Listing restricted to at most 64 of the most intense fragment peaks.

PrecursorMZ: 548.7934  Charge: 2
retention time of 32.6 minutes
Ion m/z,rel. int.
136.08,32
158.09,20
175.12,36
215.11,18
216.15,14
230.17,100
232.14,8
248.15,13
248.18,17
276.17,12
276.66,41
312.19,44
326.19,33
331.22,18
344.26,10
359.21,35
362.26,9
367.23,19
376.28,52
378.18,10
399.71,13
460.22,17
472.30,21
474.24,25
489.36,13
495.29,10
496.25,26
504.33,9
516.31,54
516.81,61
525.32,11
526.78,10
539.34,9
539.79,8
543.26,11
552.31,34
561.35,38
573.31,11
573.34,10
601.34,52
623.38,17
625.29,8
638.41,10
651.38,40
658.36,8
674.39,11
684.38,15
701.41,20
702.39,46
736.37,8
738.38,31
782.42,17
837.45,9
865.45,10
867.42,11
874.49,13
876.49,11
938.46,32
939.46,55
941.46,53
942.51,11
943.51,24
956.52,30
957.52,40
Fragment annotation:
- 230.17: cleaved tag
- 601.34: b3
- 702.39: b4
- 175.12: y1
- 359.21: b1
- 136.08: immonium Y
- 738.38: y6
- 496.25: y4
- 472.30: b2
- 158.09: y1-17
- 215.11: y2-17
- 331.22: a1
- 684.38: b4-18
- 674.39: a4
- 378.18: y3-17
- 865.45: b5
- 573.34: a3
- 837.45: a5
- 625.29: y5
- 539.79: p-18^2
- 232.14: y2
Best hit: [+229.1629]-ELETYGR 99%
PTMs: a TMT 6/10/11-plex tag on the N-terminus
Chemical formula: C45[13C]4H78N11[15N]O16
Share of listed intensity explained: 35%
Backbone bonds with an ion: 6 of 6
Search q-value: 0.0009
Neutral mass: 1095.572 Da

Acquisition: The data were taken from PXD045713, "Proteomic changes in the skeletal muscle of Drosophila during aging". Origin (species): Drosophila melanogaster. Sample details: run type: fraction series; strain: w1118; material: thorax (skeletal muscle), male; mixed conditions: age 1 week and 8 weeks; fraction: 2. The protease here was trypsin. Recorded with HCD fragmentation (instrument: Orbitrap Fusion).